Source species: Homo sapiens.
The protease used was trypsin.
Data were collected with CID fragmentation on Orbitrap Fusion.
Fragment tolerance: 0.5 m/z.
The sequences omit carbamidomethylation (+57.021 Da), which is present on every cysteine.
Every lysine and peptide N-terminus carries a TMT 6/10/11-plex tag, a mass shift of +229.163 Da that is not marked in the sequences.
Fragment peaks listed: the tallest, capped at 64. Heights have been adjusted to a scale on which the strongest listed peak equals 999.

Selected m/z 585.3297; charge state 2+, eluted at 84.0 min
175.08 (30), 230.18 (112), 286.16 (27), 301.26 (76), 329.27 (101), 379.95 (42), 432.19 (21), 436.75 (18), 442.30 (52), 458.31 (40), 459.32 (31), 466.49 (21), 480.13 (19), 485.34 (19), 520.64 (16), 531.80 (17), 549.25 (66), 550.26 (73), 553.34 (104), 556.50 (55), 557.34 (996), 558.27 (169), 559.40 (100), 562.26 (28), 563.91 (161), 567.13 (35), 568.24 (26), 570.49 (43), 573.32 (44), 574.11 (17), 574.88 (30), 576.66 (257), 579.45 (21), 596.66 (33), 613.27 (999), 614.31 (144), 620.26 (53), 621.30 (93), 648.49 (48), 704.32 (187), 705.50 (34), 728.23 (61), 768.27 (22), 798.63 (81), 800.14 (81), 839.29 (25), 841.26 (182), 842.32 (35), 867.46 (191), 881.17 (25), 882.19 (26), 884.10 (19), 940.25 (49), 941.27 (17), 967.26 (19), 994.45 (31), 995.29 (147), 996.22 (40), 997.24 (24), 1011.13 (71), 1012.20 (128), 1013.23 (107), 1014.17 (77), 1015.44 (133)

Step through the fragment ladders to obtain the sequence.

For the precursor at m/z 585.3297 in charge state 2+, the neutral mass is 1168.645 Da.

The y-ion series, read from the C-terminus, with a start of 19.018 (water plus a proton):
y1 175.08: +156.06 = R
y? 613.27: +438.19 = residues not identified by this step
y? 728.23: +114.96 = D
y? 841.26: +113.03 = L/I
Taking the last y ion from MH+ leaves 328.39 = V with the terminal +229.16

Reading the b ions from the N-terminus, with a proton (1.007) as the start:
b1 329.27: +328.26 = V with the terminal +229.16
b2 442.30: +113.03 = L/I
b3 557.34: +115.04 = D
b4 704.32: +146.98 = F
b5 867.46: +163.14 = Y
b6 995.29: +127.83 = Q
Going from the last b ion to the whole peptide (MH+ minus water): 156.35 = R

The sequence assigned to this spectrum is VLDFYQR, and its computed mass is 1168.644 Da. Caveat: nothing in these steps tells L from I.

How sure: 99%
Marked peaks: 613.27: y(4), 557.34: b(3), 867.46: b(5), 704.32: b(4), 841.26: y(6), 558.27: b(3) M+1, 995.29: b(6), 614.31: y(4) M+1, 329.27: b(1), 301.26: a(1), 728.23: y(5), 442.30: b(2), 996.22: b(6) M+1, 842.32: y(6) M+1, 705.50: b(4) M+1, 175.08: y(1), 286.16: y(2)-NH3